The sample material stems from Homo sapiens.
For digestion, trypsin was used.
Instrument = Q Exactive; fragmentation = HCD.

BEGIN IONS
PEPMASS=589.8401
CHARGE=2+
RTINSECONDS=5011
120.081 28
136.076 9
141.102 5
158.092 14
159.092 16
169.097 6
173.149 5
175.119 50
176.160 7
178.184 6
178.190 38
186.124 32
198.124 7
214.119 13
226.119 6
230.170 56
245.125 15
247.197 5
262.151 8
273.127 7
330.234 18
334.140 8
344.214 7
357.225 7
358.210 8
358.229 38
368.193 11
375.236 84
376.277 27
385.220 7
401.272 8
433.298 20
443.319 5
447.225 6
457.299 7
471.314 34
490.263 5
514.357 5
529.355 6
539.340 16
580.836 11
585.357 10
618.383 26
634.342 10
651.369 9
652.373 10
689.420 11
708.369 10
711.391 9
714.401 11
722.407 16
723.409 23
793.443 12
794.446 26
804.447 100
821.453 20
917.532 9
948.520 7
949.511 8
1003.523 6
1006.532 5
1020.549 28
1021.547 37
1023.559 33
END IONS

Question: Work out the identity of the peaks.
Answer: y1 +R = 175.119, y2 +S = 262.151, y3 +L = 375.236, y4 +D = 490.263, y6 +FA = 708.369, y7 +L = 821.453, b1 +[+229.1629]-Q = 358.229, b2 +L = 471.314, b3 +F = 618.383, b4 +A = 689.420, b5 +D = 804.447, b6 +L = 917.532, y1-NH3 = 158.092, y2-NH3 = 245.125, y3-H2O = 357.225, y3-NH3 = 358.210, a1 = 330.234, a2 = 443.319, parent-H2O++ = 580.836, int FAD = 334.140, int LFAD = 447.225, immonium F = 120.081, cleaved tag = 230.170

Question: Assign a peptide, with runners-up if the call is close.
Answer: [+229.1629]-QLFADLSR
Confidence in the match: confident
Alternative assignments: -

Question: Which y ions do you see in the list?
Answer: y1, y2, y3, y4, y6 and y7.